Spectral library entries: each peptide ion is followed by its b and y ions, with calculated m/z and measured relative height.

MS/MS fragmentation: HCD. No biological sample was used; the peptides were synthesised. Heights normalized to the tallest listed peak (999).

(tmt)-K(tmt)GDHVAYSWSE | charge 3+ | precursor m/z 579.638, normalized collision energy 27
148.060 340 y1
235.092 599 y2
380.242 140 b3 2+
421.172 60 y3
448.771 180 b4 2+
498.306 300 b5 2+
533.824 629 b6 2+
615.356 539 b7 2+
658.872 999 b8 2+
751.911 220 b9 2+
759.477 50 b3
795.427 200 b10 2+

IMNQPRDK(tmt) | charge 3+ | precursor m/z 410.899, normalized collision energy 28
245.132 20 b2
372.732 90 y4 2+
376.276 50 y1
436.761 40 y5 2+
491.303 30 y2
493.783 749 y6 2+
559.303 999 y7 2+
744.457 10 y4

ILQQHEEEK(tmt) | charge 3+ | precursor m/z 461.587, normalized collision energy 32
227.175 180 b2
376.276 313 y1
450.735 650 y5 2+
505.318 313 y2
514.764 108 y6 2+
578.793 229 y7 2+
634.361 505 y3
635.335 999 y8 2+
763.404 493 y4
900.462 337 y5
1028.521 72 y6

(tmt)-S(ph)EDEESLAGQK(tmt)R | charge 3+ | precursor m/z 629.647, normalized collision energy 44
175.119 999 y1
266.692 220 y2 2+
394.751 50 y5 2+
397.169 70 b1
451.293 40 y6 2+
494.809 140 y7 2+
532.377 60 y2
559.330 50 y8 2+
623.851 120 y9 2+
641.238 110 b3
681.365 60 y10 2+
717.457 40 y4
770.281 70 b4
788.494 110 y5
988.610 50 y7

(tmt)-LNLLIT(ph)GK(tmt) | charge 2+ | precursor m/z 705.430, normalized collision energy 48
343.254 470 b1
376.276 150 y1
433.297 330 y2
457.297 999 b2
570.381 529 b3
683.465 230 b4
796.549 40 b5

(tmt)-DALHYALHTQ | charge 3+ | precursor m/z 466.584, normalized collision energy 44
147.076 230 y1
248.124 100 y2
333.692 689 b4 2+
345.197 579 b1
385.183 60 y3
415.224 230 b5 2+
416.234 999 b2
450.742 110 b6 2+
529.318 869 b3
569.304 10 y5
666.377 230 b4
829.441 40 b5
900.478 30 b6

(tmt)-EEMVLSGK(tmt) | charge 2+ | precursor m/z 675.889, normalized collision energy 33
359.213 669 b1
376.276 240 y1
433.297 480 y2
488.255 859 b2
520.329 829 y3
619.296 799 b3
633.413 999 y4
718.364 969 b4
732.482 450 y5
831.448 529 b5
863.522 310 y6
918.480 210 b6
975.502 80 b7
992.565 310 y7